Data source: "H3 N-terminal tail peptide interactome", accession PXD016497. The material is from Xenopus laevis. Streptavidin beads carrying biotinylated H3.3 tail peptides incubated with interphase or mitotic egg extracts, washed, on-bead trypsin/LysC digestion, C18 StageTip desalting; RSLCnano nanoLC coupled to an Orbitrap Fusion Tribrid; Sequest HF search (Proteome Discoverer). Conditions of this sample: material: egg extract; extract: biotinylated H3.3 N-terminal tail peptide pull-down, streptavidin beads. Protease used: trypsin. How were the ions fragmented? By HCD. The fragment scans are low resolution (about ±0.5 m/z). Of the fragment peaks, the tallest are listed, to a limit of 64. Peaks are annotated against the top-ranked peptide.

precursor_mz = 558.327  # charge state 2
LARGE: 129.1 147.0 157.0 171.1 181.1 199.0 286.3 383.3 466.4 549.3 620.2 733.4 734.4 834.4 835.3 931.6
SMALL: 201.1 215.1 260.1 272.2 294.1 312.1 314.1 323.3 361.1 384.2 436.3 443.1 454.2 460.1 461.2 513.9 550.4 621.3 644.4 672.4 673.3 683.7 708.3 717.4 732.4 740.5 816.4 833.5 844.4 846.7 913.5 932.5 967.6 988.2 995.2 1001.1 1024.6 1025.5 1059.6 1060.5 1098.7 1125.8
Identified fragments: 129.1 = y1-H2O+ | 147.0 = y1+ | 157.0 = a2+ | 260.1 = y2+ | 383.3 = b4+ | 384.2 = b4+ isotope | 460.1 = y3-H2O+ | 461.2 = y3-NH3+ | 466.4 = y8++ | 513.9 = y9-H2O++ | 620.2 = y5+ | 621.3 = y5+ isotope | 733.4 = y6+ | 734.4 = y6+ isotope | 816.4 = y7-H2O+ | 834.4 = y7+ | 835.3 = y7+ isotope | 913.5 = y8-H2O+ | 931.6 = y8+ | 932.5 = y8+ isotope
Peptide candidates:
- AIPTIAAW(diox)IK (prob. 90%)
Modifications: dioxidation on W8 | Formula: C53H86N12O14 | Monoisotopic mass: 1114.6386 Da | Backbone bonds with an ion: 6 of 9 | Measured neutral mass: 1114.639 Da